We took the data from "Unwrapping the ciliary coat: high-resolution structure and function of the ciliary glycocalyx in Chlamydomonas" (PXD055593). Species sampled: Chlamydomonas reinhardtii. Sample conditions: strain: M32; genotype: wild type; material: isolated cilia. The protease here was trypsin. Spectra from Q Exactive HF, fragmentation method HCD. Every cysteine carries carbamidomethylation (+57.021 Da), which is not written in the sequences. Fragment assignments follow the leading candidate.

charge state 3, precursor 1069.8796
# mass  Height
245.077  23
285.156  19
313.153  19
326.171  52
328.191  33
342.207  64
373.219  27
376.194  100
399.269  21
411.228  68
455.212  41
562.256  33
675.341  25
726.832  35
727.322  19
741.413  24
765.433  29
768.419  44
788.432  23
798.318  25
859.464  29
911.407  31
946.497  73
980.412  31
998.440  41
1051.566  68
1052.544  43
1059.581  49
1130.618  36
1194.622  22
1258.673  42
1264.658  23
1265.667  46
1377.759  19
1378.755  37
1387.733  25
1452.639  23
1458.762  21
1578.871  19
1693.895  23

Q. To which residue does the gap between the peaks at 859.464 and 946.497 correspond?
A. Gap: 87.033 | Match: serine (S) | Residue mass: 87.032

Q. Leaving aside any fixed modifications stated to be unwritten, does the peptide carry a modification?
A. No, there is none to report.

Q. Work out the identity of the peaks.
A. y4 376.194 | y6 +AD 562.256 | y7 +L 675.341 | y8 +L 788.432 | y9 +A 859.464 | y10 +S 946.497 | y11 +L 1059.581 | y12 +A 1130.618 | y14 +GA 1258.673 | y15 +E 1387.733 | y16 +A 1458.762 | b2 +ED 245.077 | b7 798.318 | b8 +L 911.407 | b9 +S 998.440 | b13 1452.639 | b13^2 726.832 | internal PLD 326.171 | internal PLDE 455.212

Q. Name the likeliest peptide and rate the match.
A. EDSHSLELSPLDEVVVAEGAALSALLADSGGR (99%)